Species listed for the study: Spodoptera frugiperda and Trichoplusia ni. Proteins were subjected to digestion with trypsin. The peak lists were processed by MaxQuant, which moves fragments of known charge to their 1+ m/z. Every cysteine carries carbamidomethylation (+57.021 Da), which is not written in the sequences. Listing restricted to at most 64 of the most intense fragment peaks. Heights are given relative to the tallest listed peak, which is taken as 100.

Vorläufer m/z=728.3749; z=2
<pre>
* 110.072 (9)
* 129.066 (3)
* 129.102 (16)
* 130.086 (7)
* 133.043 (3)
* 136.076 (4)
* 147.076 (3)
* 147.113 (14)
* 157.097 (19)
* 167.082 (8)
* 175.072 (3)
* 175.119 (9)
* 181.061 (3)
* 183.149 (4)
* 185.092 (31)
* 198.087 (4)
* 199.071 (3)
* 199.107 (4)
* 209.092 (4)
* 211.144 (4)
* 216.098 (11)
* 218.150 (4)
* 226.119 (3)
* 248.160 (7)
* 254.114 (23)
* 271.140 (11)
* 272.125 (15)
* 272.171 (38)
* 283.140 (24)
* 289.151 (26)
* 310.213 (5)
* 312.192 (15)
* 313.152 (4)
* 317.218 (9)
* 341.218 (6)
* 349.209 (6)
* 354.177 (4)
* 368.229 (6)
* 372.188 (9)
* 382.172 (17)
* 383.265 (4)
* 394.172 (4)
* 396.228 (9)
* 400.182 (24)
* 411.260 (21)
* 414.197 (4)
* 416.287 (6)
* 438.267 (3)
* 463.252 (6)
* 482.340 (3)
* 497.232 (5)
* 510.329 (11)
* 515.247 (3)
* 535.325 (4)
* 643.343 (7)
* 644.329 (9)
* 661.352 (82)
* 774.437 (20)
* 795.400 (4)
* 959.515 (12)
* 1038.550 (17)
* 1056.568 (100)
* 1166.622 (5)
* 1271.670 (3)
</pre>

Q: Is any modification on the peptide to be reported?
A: The answer is no.

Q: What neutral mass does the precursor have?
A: Applying (m/z − 1.00728) × 2 yields 1454.735 Da.

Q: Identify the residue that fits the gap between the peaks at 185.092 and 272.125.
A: The match is serine (S): gap 87.033, residue mass 87.032.

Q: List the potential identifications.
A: PSSQPGQLPTNTTK - secure, 99%

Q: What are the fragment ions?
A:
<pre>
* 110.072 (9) ?
* 129.066 (3) ?
* 129.102 (16) y1-H2O
* 130.086 (7) y1-NH3
* 133.043 (3) ?
* 136.076 (4) ?
* 147.076 (3) int. SS-CO
* 147.113 (14) y1
* 157.097 (19) a2
* 167.082 (8) b2-H2O
* 175.072 (3) int. SS
* 175.119 (9) ?
* 181.061 (3) ?
* 183.149 (4) int. LP-CO
* 185.092 (31) b2
* 198.087 (4) int. SQ-H2O
* 199.071 (3) ?
* 199.107 (4) int. PT
* 209.092 (4) ?
* 211.144 (4) int. LP
* 216.098 (11) int. SQ
* 218.150 (4) ?
* 226.119 (3) int. QP
* 248.160 (7) y2
* 254.114 (23) b3-H2O
* 271.140 (11) ?
* 272.125 (15) b3
* 272.171 (38) ?
* 283.140 (24) int. QPG
* 289.151 (26) ?
* 310.213 (5) ?
* 312.192 (15) int. LPT
* 313.152 (4) int. SQP
* 317.218 (9) ?
* 341.218 (6) ?
* 349.209 (6) y3
* 354.177 (4) ?
* 368.229 (6) ?
* 372.188 (9) a4
* 382.172 (17) b4-H2O
* 383.265 (4) ?
* 394.172 (4) ?
* 396.228 (9) ?
* 400.182 (24) b4
* 411.260 (21) ?
* 414.197 (4) int. PTNT
* 416.287 (6) ?
* 438.267 (3) ?
* 463.252 (6) y4
* 482.340 (3) ?
* 497.232 (5) b5
* 510.329 (11) ?
* 515.247 (3) int. PTNTT
* 535.325 (4) ?
* 643.343 (7) y6-H2O
* 644.329 (9) y6-NH3
* 661.352 (82) y6
* 774.437 (20) y7
* 795.400 (4) b8
* 959.515 (12) y9
* 1038.550 (17) y10-H2O
* 1056.568 (100) y10
* 1166.622 (5) y11-H2O
* 1271.670 (3) y12
</pre>

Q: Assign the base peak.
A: That's y10 at m/z 1056.568, in other words the last 10 residues (PGQLPTNTTK), charge 1+.

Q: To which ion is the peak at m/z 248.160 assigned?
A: m/z 248.160 is identified as y2, representing the last 2 residues (TK), charge 1+.

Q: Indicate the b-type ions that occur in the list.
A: b2, b3, b4, b5 and b8.